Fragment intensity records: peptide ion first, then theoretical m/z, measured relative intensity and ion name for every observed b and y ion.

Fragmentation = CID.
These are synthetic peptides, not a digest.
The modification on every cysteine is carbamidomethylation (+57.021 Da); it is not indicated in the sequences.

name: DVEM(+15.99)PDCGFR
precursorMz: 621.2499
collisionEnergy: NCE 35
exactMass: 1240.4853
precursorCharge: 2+
peak_list:
  175.119: 1  # y1
  215.103: 6  # b2
  322.187: 1  # y2
  327.637: 1  # y5²⁺
  344.145: 9  # b3
  376.163: 9  # y6²⁺
  379.209: 5  # y3
  449.681: 8  # y7²⁺
  491.181: 41  # b4
  514.202: 48  # y8²⁺
  539.240: 5  # y4
  563.736: 2  # y9²⁺
  654.266: 1  # y5
  703.260: 1  # b6
  751.319: 100  # y6
  863.291: 2  # b7
  898.355: 23  # y7
  920.312: 1  # b8
  1027.397: 9  # y8
  1067.381: 4  # b9

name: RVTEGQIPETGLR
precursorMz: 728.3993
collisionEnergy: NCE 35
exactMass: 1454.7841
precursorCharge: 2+
peak_list:
  256.177: 2  # b2
  288.203: 3  # y2
  345.224: 5  # y3
  357.224: 6  # b3
  392.719: 1  # b7²⁺
  393.229: 1  # y7²⁺
  441.246: 3  # b8²⁺
  446.272: 87  # y4
  457.259: 1  # y8²⁺
  485.769: 1  # y9²⁺
  486.267: 42  # b4
  505.767: 1  # b9²⁺
  543.289: 5  # b5
  550.291: 1  # y10²⁺
  556.291: 4  # b10²⁺
  584.801: 2  # b11²⁺
  641.344: 4  # b12²⁺
  650.349: 3  # y12²⁺
  671.347: 20  # b6
  672.367: 41  # y6
  784.431: 72  # b7
  785.452: 29  # y7
  881.484: 4  # b8
  913.510: 5  # y8
  970.532: 60  # y9
  1010.527: 100  # b9
  1099.574: 7  # y10
  1111.574: 8  # b10
  1168.596: 10  # b11
  1200.622: 15  # y11
  1281.680: 19  # b12
  1299.690: 18  # y12

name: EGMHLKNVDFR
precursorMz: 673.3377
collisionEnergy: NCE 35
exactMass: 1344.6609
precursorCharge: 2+
peak_list:
  187.071: 1  # b2
  318.112: 1  # b3
  322.187: 100  # y2
  325.666: 1  # y5²⁺
  348.679: 1  # b6²⁺
  389.714: 2  # y6²⁺
  437.214: 8  # y3
  446.256: 2  # y7²⁺
  455.171: 4  # b4
  455.234: 4  # b8²⁺
  514.785: 6  # y8²⁺
  536.283: 4  # y4
  568.255: 10  # b5
  580.306: 7  # y9²⁺
  586.282: 3  # b10²⁺
  608.816: 95  # y10²⁺
  650.326: 25  # y5
  696.350: 3  # b6
  778.421: 16  # y6
  810.393: 1  # b7
  891.505: 12  # y7
  909.461: 3  # b8
  1024.488: 79  # b9
  1028.564: 2  # y8
  1159.604: 1  # y9
  1171.556: 3  # b10
  1216.625: 4  # y10

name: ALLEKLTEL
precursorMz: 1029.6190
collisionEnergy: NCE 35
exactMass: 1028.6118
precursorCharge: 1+
peak_list:
  298.213: 2  # b3
  427.255: 9  # b4
  475.276: 1  # y4
  555.350: 11  # b5
  603.371: 10  # y5
  668.434: 56  # b6
  732.414: 6  # y6
  769.482: 37  # b7
  845.498: 6  # y7
  898.524: 100  # b8
  958.582: 1  # y8

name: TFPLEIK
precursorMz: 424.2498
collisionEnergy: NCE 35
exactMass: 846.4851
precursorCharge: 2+
peak_list:
  147.113: 1  # y1
  249.123: 40  # b2
  260.197: 2  # y2
  300.192: 12  # y5²⁺
  346.176: 1  # b3
  373.726: 1  # y6²⁺
  389.239: 1  # y3
  459.260: 1  # b4
  502.324: 1  # y4
  588.303: 2  # b5
  599.376: 100  # y5
  701.387: 1  # b6
  746.445: 1  # y6

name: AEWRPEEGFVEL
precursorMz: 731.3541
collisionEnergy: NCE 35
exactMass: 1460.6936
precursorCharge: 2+
peak_list:
  201.087: 1  # b2
  261.145: 7  # y2
  360.213: 6  # y3
  385.185: 1  # b6²⁺
  387.166: 2  # b3
  449.706: 1  # b7²⁺
  478.217: 3  # b8²⁺
  507.281: 1  # y4
  538.275: 1  # y9²⁺
  543.267: 17  # b4
  551.751: 14  # b9²⁺
  564.303: 3  # y5
  601.285: 43  # b10²⁺
  631.314: 12  # y10²⁺
  640.320: 1  # b5
  665.807: 100  # b11²⁺
  693.345: 4  # y6
  695.836: 1  # y11²⁺
  769.363: 5  # b6
  822.388: 1  # y7
  898.405: 8  # b7
  919.441: 11  # y8
  955.427: 4  # b8
  1075.542: 2  # y9
  1102.495: 21  # b9
  1201.564: 46  # b10
  1261.621: 1  # y10
  1330.606: 2  # b11

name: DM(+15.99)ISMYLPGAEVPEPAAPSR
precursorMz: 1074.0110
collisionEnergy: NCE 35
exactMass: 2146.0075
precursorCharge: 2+
peak_list:
  359.204: 4  # y3
  376.154: 2  # b3
  430.241: 3  # y4
  463.186: 2  # b4
  501.278: 3  # y5
  562.291: 8  # y11²⁺
  594.226: 3  # b5
  598.331: 8  # y6
  639.328: 3  # y13²⁺
  695.870: 2  # y14²⁺
  727.373: 6  # y7
  757.290: 12  # b6
  777.402: 4  # y15²⁺
  824.426: 42  # y8
  870.374: 40  # b7
  886.438: 9  # y17²⁺
  923.495: 16  # y9
  967.426: 9  # b8
  1016.498: 8  # y19²⁺
  1024.448: 18  # b9
  1052.537: 21  # y10
  1095.485: 5  # b10
  1123.574: 3  # y11
  1180.596: 4  # y12
  1224.527: 5  # b11
  1277.648: 100  # y13
  1323.596: 21  # b12
  1390.733: 19  # y14
  1420.649: 2  # b13
  1549.691: 9  # b14
  1553.796: 5  # y15
  1646.744: 1  # b15
  1684.836: 1  # y16
  1717.781: 1  # b16
  1788.818: 5  # b17
  1972.903: 3  # b19

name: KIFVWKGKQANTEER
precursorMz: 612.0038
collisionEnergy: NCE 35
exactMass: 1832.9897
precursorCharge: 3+
peak_list:
  175.119: 1  # y1
  195.131: 1  # b3²⁺
  242.186: 2  # b2
  304.162: 10  # y2
  360.170: 1  # y6²⁺
  389.255: 1  # b3
  424.199: 1  # y7²⁺
  430.263: 1  # b7²⁺
  433.204: 1  # y3
  488.246: 3  # y8²⁺
  488.323: 3  # b4
  494.311: 5  # b8²⁺
  516.757: 6  # y9²⁺
  534.252: 3  # y4
  558.340: 3  # b9²⁺
  580.805: 5  # y10²⁺
  593.858: 4  # b10²⁺
  648.295: 4  # y5
  650.880: 2  # b11²⁺
  673.844: 14  # y11²⁺
  674.402: 11  # b5
  701.404: 1  # b12²⁺
  719.332: 7  # y6
  723.378: 16  # y12²⁺
  765.925: 15  # b13²⁺
  796.913: 100  # y13²⁺
  802.497: 3  # b6
  830.446: 7  # b14²⁺
  847.390: 6  # y7
  853.455: 60  # y14²⁺
  859.519: 1  # b7
  975.485: 1  # y8
  987.614: 2  # b8
  1032.507: 6  # y9
  1160.602: 1  # y10
  1186.709: 1  # b10
  1346.681: 1  # y11
  1445.750: 1  # y12

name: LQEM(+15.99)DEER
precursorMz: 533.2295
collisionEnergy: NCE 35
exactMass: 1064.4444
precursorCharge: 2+
peak_list:
  175.119: 10  # y1
  242.150: 30  # b2
  304.162: 11  # y2
  348.137: 3  # y5²⁺
  371.193: 11  # b3
  412.658: 4  # y6²⁺
  433.204: 11  # y3
  476.687: 31  # y7²⁺
  518.228: 12  # b4
  548.231: 7  # y4
  633.255: 6  # b5
  695.266: 14  # y5
  762.297: 11  # b6
  824.309: 100  # y6
  891.340: 8  # b7
  952.368: 3  # y7

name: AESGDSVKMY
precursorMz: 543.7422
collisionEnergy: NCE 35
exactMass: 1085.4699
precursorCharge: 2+
peak_list:
  182.081: 26  # y1
  201.087: 16  # b2
  288.119: 7  # b3
  313.122: 37  # y2
  314.162: 4  # y5²⁺
  345.140: 2  # b4
  371.676: 1  # y6²⁺
  387.685: 1  # b8²⁺
  400.186: 1  # y7²⁺
  441.217: 42  # y3
  443.702: 13  # y8²⁺
  453.205: 4  # b9²⁺
  460.167: 10  # b5
  508.224: 2  # y9²⁺
  540.285: 1  # y4
  547.199: 3  # b6
  627.317: 25  # y5
  646.268: 28  # b7
  742.344: 10  # y6
  774.363: 32  # b8
  799.365: 21  # y7
  886.398: 100  # y8
  905.403: 70  # b9
  1015.440: 1  # y9

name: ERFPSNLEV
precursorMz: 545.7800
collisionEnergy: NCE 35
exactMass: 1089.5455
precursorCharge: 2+
peak_list:
  247.129: 4  # y2
  286.151: 3  # b2
  309.156: 1  # b5²⁺
  360.213: 2  # y3
  366.177: 1  # b6²⁺
  422.719: 7  # b7²⁺
  433.219: 4  # b3
  474.256: 2  # y4
  481.259: 1  # y8²⁺
  487.241: 100  # b8²⁺
  530.272: 1  # b4
  561.288: 1  # y5
  617.304: 1  # b5
  658.341: 3  # y6
  731.347: 3  # b6
  805.409: 3  # y7
  844.431: 14  # b7
  961.510: 1  # y8
  973.474: 6  # b8

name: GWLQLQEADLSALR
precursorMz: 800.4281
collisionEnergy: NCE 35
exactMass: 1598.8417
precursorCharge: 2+
peak_list:
  244.108: 11  # b2
  288.203: 6  # y2
  357.192: 16  # b3
  359.240: 23  # y3
  373.214: 1  # y7²⁺
  446.272: 54  # y4
  485.251: 8  # b4
  558.306: 1  # y10²⁺
  559.356: 25  # y5
  598.335: 33  # b5
  622.336: 14  # y11²⁺
  674.383: 46  # y6
  678.878: 56  # y12²⁺
  726.393: 21  # b6
  745.420: 52  # y7
  771.917: 3  # y13²⁺
  855.436: 19  # b7
  874.463: 74  # y8
  926.473: 20  # b8
  1002.521: 100  # y9
  1041.500: 14  # b9
  1115.605: 65  # y10
  1154.584: 35  # b10
  1241.616: 19  # b11
  1243.664: 34  # y11
  1312.653: 5  # b12
  1356.748: 5  # y12
  1425.737: 11  # b13

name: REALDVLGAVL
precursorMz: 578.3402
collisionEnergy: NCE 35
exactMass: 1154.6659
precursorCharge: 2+
peak_list:
  231.170: 6  # y2
  286.151: 1  # b2
  302.207: 1  # y3
  357.188: 1  # b3
  359.229: 2  # y4
  399.229: 1  # b7²⁺
  427.740: 6  # b8²⁺
  463.259: 48  # b9²⁺
  470.272: 1  # b4
  472.313: 3  # y5
  512.793: 100  # b10²⁺
  571.381: 1  # y6
  585.299: 1  # b5
  684.367: 4  # b6
  686.408: 1  # y7
  797.452: 5  # b7
  799.492: 1  # y8
  854.473: 3  # b8
  870.529: 1  # y9
  925.510: 32  # b9
  999.572: 1  # y10
  1024.579: 2  # b10